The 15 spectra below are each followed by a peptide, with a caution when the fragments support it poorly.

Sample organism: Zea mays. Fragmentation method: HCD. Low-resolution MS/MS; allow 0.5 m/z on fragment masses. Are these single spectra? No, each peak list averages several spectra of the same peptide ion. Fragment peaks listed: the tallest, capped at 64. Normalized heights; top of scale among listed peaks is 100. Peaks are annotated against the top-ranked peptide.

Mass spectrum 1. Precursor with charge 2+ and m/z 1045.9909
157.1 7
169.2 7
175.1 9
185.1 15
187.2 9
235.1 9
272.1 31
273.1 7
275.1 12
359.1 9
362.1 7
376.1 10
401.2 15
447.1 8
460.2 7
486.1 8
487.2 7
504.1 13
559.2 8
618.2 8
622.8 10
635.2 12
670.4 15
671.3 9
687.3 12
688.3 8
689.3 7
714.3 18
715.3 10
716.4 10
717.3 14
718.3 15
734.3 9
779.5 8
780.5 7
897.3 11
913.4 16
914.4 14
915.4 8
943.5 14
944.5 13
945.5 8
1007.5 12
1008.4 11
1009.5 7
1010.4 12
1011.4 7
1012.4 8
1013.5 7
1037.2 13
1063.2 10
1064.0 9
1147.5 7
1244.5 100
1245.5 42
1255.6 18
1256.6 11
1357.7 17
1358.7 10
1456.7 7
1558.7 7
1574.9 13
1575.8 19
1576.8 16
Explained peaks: 175.1 [y1] | 897.3 [y8] | 1010.4 [y9] | 1147.5 [y10] | 1244.5 [y11] | 622.8 [y11²⁺] | 1357.7 [y12] | 1456.7 [y13] | 275.1 [b2] | 376.1 [b3] | 504.1 [b4] | 635.2 [b5] | 734.3 [b6] | 157.1 [y1-H2O] | 670.4 [y12-H2O²⁺] | 359.1 [b3-NH3] | 486.1 [b4-H2O] | 618.2 [b5-NH3] | 716.4 [b6-H2O] | 717.3 [b6-NH3] | 1037.2 [precursor-H2O²⁺] | 1011.4 [y9 iso1] | 1245.5 [y11 iso1] | 1358.7 [y12 iso1]
Candidates:
1. C[+57.0215]NTQMVIPHLTENYGASR, confident

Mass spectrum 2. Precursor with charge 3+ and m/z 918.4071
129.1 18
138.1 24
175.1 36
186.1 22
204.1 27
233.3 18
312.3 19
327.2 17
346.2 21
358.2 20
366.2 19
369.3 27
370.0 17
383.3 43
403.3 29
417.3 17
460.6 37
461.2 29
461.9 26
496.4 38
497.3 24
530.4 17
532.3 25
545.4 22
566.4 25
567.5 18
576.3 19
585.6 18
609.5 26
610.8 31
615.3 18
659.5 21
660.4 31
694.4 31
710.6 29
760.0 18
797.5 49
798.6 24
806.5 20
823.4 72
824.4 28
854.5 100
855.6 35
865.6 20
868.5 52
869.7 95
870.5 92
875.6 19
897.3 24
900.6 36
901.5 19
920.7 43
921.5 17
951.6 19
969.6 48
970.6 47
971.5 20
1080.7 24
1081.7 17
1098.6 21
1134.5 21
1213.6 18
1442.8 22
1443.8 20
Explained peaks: 175.1 [y1] | 312.3 [y2] | 383.3 [y3] | 496.4 [y4] | 609.5 [y5] | 710.6 [y6] | 797.5 [y7] | 868.5 [y8] | 969.6 [y9] | 1098.6 [y10] | 1213.6 [y11] | 186.1 [b2] | 566.4 [b5] | 694.4 [b6] | 823.4 [b7] | 460.6 [b8²⁺] | 366.2 [y3-NH3] | 951.6 [y9-H2O] | 1080.7 [y10-H2O] | 798.6 [y7 iso1] | 824.4 [b7 iso1] | 1081.7 [y10-H2O iso1]
Candidates:
1. ANNHEQEPTM[+15.9949]AADDDQ[+0.9840]TASTIIAHR, confident

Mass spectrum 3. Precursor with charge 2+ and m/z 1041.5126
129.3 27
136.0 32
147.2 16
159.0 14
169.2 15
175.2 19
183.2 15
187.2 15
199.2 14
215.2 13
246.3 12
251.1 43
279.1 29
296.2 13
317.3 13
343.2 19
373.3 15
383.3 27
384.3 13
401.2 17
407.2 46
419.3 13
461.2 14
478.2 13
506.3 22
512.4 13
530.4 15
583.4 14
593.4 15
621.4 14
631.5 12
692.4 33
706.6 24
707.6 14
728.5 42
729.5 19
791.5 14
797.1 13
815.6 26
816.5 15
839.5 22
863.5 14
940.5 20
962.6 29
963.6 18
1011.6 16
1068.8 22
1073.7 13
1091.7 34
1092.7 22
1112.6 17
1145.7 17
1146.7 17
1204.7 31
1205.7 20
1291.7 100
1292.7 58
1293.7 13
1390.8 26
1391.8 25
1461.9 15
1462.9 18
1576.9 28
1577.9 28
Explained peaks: 147.2 [y1] | 246.3 [y2] | 383.3 [y3] | 530.4 [y4] | 631.5 [y5] | 728.5 [y6] | 815.6 [y7] | 962.6 [y8] | 1091.7 [y9] | 1204.7 [y10] | 1291.7 [y11] | 1390.8 [y12] | 1461.9 [y13] | 1576.9 [y14] | 279.1 [b2] | 407.2 [b3] | 506.3 [b4] | 621.4 [b5] | 692.4 [b6] | 791.5 [b7] | 129.3 [y1-H2O] | 512.4 [y4-H2O] | 1073.7 [y9-H2O] | 251.1 [a2] | 478.2 [a4] | 593.4 [a5] | 136.0 [imm(Y)] | 729.5 [y6 iso1] | 816.5 [y7 iso1] | 963.6 [y8 iso1] | 1092.7 [y9 iso1] | 1205.7 [y10 iso1] | 1292.7 [y11 iso1] | 1391.8 [y12 iso1] | 1577.9 [y14 iso1]
Candidates:
1. DYQVDAVSLEFSPTFHVK, confident

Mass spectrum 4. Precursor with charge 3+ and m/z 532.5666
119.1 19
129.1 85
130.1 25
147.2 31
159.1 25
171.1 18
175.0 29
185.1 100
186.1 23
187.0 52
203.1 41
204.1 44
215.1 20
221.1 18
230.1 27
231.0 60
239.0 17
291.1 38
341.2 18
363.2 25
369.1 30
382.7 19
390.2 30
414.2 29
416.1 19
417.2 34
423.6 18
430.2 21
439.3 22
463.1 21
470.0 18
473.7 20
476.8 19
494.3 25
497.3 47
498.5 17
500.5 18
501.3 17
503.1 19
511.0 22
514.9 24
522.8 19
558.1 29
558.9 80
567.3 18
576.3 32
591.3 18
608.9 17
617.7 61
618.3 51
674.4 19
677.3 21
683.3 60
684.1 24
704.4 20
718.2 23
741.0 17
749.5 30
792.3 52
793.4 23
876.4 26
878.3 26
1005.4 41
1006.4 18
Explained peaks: 147.2 [y1] | 204.1 [y2] | 291.1 [y3] | 390.2 [y4] | 576.3 [y6] | 704.4 [y7] | 876.4 [y9] | 1005.4 [y10] | 503.1 [y10²⁺] | 567.3 [y11²⁺] | 617.7 [y12²⁺] | 683.3 [y13²⁺] | 741.0 [y14²⁺] | 231.0 [b2] | 463.1 [b4] | 591.3 [b5] | 511.0 [b9²⁺] | 129.1 [y1-H2O] | 203.1 [a2] | 494.3 [y10-H2O²⁺ or y14³⁺] | 1006.4 [y10 iso1]
Candidates:
1. DDMTQEGDKGEVSGK, confident

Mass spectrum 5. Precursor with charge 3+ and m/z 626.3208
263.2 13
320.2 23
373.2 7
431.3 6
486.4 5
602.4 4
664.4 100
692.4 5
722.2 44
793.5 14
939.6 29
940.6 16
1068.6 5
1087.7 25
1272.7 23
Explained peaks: 664.4 [y6] | 939.6 [y8] | 1272.7 [y11] | 722.2 [y13²⁺] | 692.4 [b7] | 1068.6 [y9-H2O] | 940.6 [y8 iso1]
Candidates:
1. ATDFGLSVFFKPGDTFK, fairly confident

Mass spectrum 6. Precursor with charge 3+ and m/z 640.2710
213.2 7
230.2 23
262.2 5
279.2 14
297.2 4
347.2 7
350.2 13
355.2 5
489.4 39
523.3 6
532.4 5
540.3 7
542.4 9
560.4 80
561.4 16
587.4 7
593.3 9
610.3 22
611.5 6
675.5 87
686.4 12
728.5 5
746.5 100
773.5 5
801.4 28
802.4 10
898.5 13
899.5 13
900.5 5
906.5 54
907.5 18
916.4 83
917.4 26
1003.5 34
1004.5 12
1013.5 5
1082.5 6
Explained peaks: 489.4 [y4] | 560.4 [y5] | 675.5 [y6] | 746.5 [y7] | 906.5 [y8] | 1003.5 [y9] | 801.4 [b7] | 916.4 [b8] | 1013.5 [b9] | 587.4 [b10²⁺] | 542.4 [y5-H2O] | 728.5 [y7-H2O] | 213.2 [b2-H2O] | 350.2 [b3-H2O] | 898.5 [b8-H2O] | 610.3 [a6] | 773.5 [a7] | 561.4 [y5 iso1] | 802.4 [b7 iso1] | 907.5 [y8 iso1] | 917.4 [b8 iso1] | 1004.5 [y9 iso1]
Candidates:
1. DDHNGVYDPC[+57.0215]ADASVQR, fairly confident

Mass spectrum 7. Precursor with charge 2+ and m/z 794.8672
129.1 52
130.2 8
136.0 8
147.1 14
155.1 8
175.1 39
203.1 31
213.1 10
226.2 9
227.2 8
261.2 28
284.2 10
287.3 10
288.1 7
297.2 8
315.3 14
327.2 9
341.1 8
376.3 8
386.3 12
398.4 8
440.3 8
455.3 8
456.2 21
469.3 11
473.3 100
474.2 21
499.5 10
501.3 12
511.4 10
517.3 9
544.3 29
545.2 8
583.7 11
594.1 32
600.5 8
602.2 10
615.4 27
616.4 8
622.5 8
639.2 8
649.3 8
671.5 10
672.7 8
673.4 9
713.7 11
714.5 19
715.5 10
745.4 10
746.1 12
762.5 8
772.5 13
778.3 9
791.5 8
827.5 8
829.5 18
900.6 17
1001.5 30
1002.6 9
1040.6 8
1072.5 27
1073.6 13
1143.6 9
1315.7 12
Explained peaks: 147.1 [y1] | 261.2 [y2] | 376.3 [y3] | 473.3 [y4] | 544.3 [y5] | 615.4 [y6] | 714.5 [y7] | 829.5 [y8] | 900.6 [y9] | 1001.5 [y10] | 501.3 [y10²⁺] | 1072.5 [y11] | 1143.6 [y12] | 1315.7 [y14] | 203.1 [b2] | 517.3 [b6] | 129.1 [y1-H2O] | 455.3 [y4-H2O] | 456.2 [y4-NH3] | 175.1 [a2] | 474.2 [y4 iso1] | 545.2 [y5 iso1] | 616.4 [y6 iso1] | 715.5 [y7 iso1] | 1002.6 [y10 iso1] | 1073.6 [y11 iso1]
Candidates:
1. AMAN[+0.9840]GAATADVAAPDNK, confident

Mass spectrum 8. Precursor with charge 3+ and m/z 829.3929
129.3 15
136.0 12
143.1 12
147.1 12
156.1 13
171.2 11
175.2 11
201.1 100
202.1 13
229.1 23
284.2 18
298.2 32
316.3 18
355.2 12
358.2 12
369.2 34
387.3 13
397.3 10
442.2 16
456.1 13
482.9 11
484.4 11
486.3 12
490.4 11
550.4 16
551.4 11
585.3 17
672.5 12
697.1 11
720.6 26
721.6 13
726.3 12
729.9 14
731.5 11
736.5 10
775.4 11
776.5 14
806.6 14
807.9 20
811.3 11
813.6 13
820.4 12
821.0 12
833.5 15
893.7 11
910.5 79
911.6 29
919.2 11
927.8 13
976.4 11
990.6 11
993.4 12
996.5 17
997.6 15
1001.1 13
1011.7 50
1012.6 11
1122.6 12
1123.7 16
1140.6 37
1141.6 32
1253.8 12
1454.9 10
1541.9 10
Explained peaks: 147.1 [y1] | 284.2 [y2] | 397.3 [y3] | 484.4 [y4] | 585.3 [y5] | 910.5 [y8] | 1011.7 [y9] | 1140.6 [y10] | 1454.9 [y13] | 1541.9 [y14] | 1001.1 [y18²⁺] | 229.1 [b2] | 316.3 [b3] | 387.3 [b4] | 486.3 [b5] | 1122.6 [y10-H2O] | 298.2 [b3-H2O] | 369.2 [b4-H2O] | 201.1 [a2] | 911.6 [y8 iso1] | 1012.6 [y9 iso1] | 1141.6 [y10 iso1]
Candidates:
1. DISAVEENSSSNIETPNNTSLHK, confident

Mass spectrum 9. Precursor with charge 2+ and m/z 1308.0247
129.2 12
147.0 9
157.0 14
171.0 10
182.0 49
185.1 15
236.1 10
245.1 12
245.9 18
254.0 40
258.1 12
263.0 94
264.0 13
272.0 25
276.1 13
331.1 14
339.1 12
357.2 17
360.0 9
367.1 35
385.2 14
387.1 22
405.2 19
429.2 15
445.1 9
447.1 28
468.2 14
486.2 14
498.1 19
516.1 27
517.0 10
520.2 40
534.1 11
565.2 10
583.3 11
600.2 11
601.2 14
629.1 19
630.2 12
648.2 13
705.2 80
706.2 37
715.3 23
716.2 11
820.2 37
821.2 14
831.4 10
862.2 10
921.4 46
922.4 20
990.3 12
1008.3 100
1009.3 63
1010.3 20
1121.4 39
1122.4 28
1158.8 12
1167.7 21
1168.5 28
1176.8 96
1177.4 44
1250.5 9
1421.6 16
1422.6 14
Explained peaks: 147.0 [y1] | 276.1 [y2] | 405.2 [y3] | 520.2 [y4] | 648.2 [y5] | 705.2 [y6] | 820.2 [y7] | 921.4 [y8] | 1008.3 [y9] | 1121.4 [y10] | 1250.5 [y11] | 1176.8 [y22²⁺] | 263.0 [b2] | 360.0 [b3] | 447.1 [b4] | 534.1 [b5] | 862.2 [b8] | 258.1 [y2-H2O] | 387.1 [y3-H2O] | 990.3 [y9-H2O] | 245.1 [b2-H2O] | 516.1 [b5-H2O] | 629.1 [b6-H2O] | 517.0 [b5-H2O iso1] | 706.2 [y6 iso1] | 821.2 [y7 iso1] | 922.4 [y8 iso1] | 1009.3 [y9 iso1] | 1122.4 [y10 iso1]
Candidates:
1. DM[+15.9949]PSSITNDSEN[+0.9840]GEISTDGQDEEK, leaning
2. DM[+15.9949]PSSITN[+0.9840]DSENGEISTDGQDEEK, doubtful
The peaks do not settle the modification site.

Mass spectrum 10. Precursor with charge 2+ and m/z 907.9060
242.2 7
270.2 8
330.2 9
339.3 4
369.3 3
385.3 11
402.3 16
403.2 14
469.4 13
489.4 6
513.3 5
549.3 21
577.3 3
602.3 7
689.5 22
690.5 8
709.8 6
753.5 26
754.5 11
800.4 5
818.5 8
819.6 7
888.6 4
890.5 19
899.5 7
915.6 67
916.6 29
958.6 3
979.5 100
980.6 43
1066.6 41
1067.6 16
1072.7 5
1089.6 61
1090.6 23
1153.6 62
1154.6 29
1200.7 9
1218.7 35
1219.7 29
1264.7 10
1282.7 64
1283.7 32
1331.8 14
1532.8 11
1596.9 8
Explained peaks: 549.3 [y4] | 753.5 [y6] | 979.5 [y8] | 1066.6 [y9] | 1153.6 [y10] | 577.3 [y10²⁺] | 1282.7 [y11] | 1596.9 [y14] | 270.2 [y2-H2O] | 1264.7 [y11-H2O] | 689.5 [y12-H2O²⁺] | 402.3 [b4-H2O] | 818.5 [b8-H2O] | 754.5 [y6 iso1] | 980.6 [y8 iso1] | 1067.6 [y9 iso1] | 1154.6 [y10 iso1] | 1283.7 [y11 iso1]
Candidates:
1. AM[+15.9949]SNIESSPEGFNM[+15.9949]LR, fairly confident

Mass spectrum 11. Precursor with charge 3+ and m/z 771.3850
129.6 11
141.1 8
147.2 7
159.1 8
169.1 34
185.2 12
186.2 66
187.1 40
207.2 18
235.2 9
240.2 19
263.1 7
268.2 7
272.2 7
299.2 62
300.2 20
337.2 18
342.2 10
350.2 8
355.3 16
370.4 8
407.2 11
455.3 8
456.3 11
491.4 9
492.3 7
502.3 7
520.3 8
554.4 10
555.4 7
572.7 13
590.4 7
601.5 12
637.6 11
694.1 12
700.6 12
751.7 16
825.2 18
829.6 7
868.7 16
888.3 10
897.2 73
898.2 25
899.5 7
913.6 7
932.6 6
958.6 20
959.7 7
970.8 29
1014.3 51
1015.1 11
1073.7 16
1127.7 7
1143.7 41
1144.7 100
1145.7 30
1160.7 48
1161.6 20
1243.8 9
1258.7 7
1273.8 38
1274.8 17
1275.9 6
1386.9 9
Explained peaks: 147.2 [y1] | 601.5 [y5] | 700.6 [y6] | 829.6 [y7] | 958.6 [y8] | 1073.7 [y9] | 1160.7 [y10] | 1273.8 [y11] | 637.6 [y11²⁺] | 1386.9 [y12] | 694.1 [y12²⁺] | 751.7 [y13²⁺] | 825.2 [y14²⁺] | 868.7 [y15²⁺] | 897.2 [y16²⁺] | 970.8 [y17²⁺] | 1014.3 [y18²⁺] | 520.3 [b5] | 299.2 [y3-H2O] | 169.1 [b2-H2O] | 268.2 [b3-H2O] | 355.3 [b4-H2O] | 502.3 [b5-H2O] | 159.1 [a2] | 959.7 [y8 iso1] | 1161.6 [y10 iso1] | 1274.8 [y11 iso1]
Candidates:
1. EGVSFGSFDILSDEEVRQGLK, confident

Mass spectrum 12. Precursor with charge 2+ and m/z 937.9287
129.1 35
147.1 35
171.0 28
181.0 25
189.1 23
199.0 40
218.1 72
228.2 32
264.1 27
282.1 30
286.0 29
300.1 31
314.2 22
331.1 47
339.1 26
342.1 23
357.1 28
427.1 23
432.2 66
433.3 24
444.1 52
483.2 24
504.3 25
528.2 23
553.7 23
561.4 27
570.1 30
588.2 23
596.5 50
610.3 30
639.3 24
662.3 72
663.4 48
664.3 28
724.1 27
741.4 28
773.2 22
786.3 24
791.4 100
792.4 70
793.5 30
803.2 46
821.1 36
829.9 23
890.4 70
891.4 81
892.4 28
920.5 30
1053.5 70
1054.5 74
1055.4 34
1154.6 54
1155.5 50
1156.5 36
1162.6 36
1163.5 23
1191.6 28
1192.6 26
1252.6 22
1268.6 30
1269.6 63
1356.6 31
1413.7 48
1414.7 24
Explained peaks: 147.1 [y1] | 218.1 [y2] | 331.1 [y3] | 432.2 [y4] | 561.4 [y5] | 662.3 [y6] | 791.4 [y7] | 890.4 [y8] | 1053.5 [y9] | 1154.6 [y10] | 1269.6 [y11] | 1356.6 [y12] | 1413.7 [y13] | 829.9 [y16²⁺] | 129.1 [y1-H2O] | 314.2 [y3-NH3] | 1252.6 [y11-NH3] | 199.0 [b2-H2O] | 300.1 [b3-H2O] | 357.1 [b4-H2O] | 444.1 [b5-H2O] | 588.2 [b7-H2O] | 189.1 [a2] | 433.3 [y4 iso1] | 1155.5 [y10 iso1] | 1414.7 [y13 iso1]
Candidates:
1. ESTGSGSN[+0.9840]TYVETETLAK, confident

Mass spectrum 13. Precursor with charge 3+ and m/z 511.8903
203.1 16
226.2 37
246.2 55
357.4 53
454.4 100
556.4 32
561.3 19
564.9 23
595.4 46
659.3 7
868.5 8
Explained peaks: 246.2 [y2] | 454.4 [y4] | 357.4 [y7²⁺] | 564.9 [y11²⁺] | 868.5 [y9-NH3]
Candidates:
1. EFEDQGDSATAHAR, fairly confident

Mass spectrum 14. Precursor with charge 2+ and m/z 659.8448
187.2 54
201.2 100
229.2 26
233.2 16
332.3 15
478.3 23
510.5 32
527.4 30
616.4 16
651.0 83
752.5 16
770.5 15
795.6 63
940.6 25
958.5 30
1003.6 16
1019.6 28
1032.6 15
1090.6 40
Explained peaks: 795.6 [y7] | 1019.6 [y9] | 510.5 [y9²⁺] | 1090.6 [y10] | 229.2 [b2] | 770.5 [b7] | 958.5 [b9] | 752.5 [b7-H2O] | 940.6 [b9-H2O] | 201.2 [a2] | 651.0 [precursor-H2O²⁺]
Candidates:
1. EVASHVFMGITK, fairly confident

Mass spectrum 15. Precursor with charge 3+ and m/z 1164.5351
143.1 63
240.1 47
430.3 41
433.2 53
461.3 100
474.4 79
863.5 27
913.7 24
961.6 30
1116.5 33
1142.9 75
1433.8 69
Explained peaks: 461.3 [y4] | 863.5 [y15²⁺] | 1142.9 [y21²⁺] | 143.1 [b2]
Candidates:
1. AAAFALGAYDEGASLDVGSLDSDFENPM[+15.9949]AEGTRK, tentative